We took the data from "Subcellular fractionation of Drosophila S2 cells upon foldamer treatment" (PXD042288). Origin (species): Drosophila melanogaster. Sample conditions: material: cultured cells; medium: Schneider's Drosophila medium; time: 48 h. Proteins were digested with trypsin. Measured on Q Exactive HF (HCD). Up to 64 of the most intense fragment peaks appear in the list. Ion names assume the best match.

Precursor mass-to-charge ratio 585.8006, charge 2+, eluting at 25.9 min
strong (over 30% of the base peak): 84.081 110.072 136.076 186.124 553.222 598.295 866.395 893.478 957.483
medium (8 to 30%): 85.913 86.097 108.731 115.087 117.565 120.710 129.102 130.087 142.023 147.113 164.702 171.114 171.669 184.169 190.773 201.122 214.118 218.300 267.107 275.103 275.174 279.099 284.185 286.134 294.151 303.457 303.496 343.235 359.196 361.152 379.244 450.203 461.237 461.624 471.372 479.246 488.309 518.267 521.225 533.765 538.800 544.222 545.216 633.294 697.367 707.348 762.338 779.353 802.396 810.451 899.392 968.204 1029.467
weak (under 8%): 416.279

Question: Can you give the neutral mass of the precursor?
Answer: Taking the proton mass 1.00728 off the m/z and then multiplying by 2 gives 1169.587 Da.

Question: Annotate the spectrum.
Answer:
  147.113 y1
  275.174 y3
  461.237 y5
  598.295 y6
  697.367 y7
  810.451 y8
  957.483 y9
  479.246 y9^2+
  214.118 b2
  361.152 b3
  129.102 y1-H2O
  130.087 y1-NH3
  186.124 a2
  84.081 imm(K-NH3)
  86.097 imm(L/I)
  110.072 imm(H)

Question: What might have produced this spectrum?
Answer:
* NVM[Oxidation]LVHGEAGK: 99%

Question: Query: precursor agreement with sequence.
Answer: Expected m/z 585.8004; deviation +0.3 ppm.

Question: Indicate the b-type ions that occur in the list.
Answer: b2 and b3.

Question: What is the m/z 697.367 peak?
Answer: The ion at m/z 697.367 is y7, corresponding to the last 7 residues (VHGEAGK), charge 1+.

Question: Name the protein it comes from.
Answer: Integrator complex subunit 11 (IntS11, Q9VAH9), residues 409 to 419.